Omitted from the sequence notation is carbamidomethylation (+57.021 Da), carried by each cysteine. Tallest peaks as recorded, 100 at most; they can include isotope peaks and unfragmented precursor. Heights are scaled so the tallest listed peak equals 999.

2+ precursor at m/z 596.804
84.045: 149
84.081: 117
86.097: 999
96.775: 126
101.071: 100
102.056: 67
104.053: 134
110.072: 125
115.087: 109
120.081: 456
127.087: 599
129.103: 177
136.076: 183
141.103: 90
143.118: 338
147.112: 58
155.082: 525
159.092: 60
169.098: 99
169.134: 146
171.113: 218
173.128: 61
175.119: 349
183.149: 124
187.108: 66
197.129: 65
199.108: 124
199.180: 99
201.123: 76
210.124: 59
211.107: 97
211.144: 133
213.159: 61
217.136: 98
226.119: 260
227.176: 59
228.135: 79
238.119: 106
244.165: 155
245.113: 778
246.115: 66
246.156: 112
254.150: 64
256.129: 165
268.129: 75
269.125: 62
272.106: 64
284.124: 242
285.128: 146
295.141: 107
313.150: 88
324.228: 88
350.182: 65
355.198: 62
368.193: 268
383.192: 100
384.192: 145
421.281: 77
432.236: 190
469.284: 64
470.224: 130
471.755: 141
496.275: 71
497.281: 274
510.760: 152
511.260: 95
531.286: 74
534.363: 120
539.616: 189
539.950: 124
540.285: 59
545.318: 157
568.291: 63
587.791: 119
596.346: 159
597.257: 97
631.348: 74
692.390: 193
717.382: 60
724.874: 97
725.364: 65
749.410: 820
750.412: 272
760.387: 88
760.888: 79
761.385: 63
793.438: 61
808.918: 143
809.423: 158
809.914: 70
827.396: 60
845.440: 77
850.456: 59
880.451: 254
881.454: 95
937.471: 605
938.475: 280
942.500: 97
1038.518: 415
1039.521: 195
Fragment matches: 175.119 y1, 246.156 y2, 432.236 y3, 545.318 y4, 692.390 y5, 749.410 y6, 880.451 y7, 937.471 y8, 1038.518 y9, 568.291 y10++, 155.082 b2, 256.129 b3, 313.150 b4, 510.760 y9-H2O++, 238.119 b3-H2O, 295.141 b4-H2O, 127.087 a2, 228.135 a3, 587.791 prec-H2O++, 171.113 int. PT-CO, 199.108 int. PT, 86.097 Imm-L/I, 104.053 Imm-M, 120.081 Imm-F, 159.092 Imm-W, 511.260 y9-H2O++ iso1, 750.412 y6 iso1, 881.454 y7 iso1, 938.475 y8 iso1, 1039.521 y9 iso1
Suggested sequence: GPTGMGFLWAR, 0.99
Chemical formula: C55H81N15O13S
Theoretical neutral mass: 1191.5859 Da
Backbone bonds with an ion: 10 of 10
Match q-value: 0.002
Precursor neutral mass: 1191.593 Da
Specificity: one end was not made by the enzyme
Order not shown by the fragments: none

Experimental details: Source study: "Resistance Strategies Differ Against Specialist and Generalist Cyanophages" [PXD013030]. Proteins were cut into peptides with trypsin. MS/MS on Q Exactive, fragmentation by HCD.